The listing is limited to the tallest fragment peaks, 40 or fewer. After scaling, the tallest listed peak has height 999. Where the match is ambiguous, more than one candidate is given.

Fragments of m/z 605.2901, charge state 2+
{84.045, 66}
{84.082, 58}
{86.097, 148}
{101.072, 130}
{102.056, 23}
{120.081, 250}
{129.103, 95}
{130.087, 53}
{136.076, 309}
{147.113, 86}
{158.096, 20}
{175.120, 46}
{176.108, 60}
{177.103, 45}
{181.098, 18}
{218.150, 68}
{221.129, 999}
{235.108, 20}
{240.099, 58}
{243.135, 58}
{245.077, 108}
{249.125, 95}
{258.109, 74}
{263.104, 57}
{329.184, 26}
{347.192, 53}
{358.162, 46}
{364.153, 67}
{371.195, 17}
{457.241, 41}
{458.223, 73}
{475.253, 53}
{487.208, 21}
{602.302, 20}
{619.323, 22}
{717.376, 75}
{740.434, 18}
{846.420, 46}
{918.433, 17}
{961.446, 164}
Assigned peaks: 84.045 (Imm-E-H2O) | 84.082 (Imm-K-NH3) | 86.097 (Imm-L/I) | 101.072 (Imm-Q) | 102.056 (Imm-E) | 120.081 (Imm-F) | 129.103 (y1-H2O) | 130.087 (y1-NH3) | 147.113 (y1) | 218.150 (y2) | 221.129 (a2) | 235.108 (int FD-CO) | 240.099 (int EQ-H2O) | 243.135 (int EL) | 245.077 (int DE) | 249.125 (b2) | 258.109 (int EQ) | 263.104 (int FD) | 329.184 (y3-H2O) | 347.192 (y3) | 358.162 (int DEL) | 364.153 (b3) | 371.195 (int LEQ) | 457.241 (y4-H2O) | 458.223 (y4-NH3) | 475.253 (y4) | 717.376 (y6) | 846.420 (y7) | 961.446 (y8)
Proposed sequence: TFDELEQEAK
How sure: 0.99
Chemical formula: C52H80N12O21
Monoisotopic mass: 1208.5561 Da
Cleavages seen: 7 of 9
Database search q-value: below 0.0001
From protein: Ankyrin 2 (ANK2, A0ABI7Y0V4)
Residues: 2623-2632
Taxon: Felis catus

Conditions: The sample originates from Felis catus. Recorded for this sample: material: brain tissue; health: healthy. Proteolytic enzyme: trypsin. Spectra were recorded on Q Exactive HF using HCD fragmentation.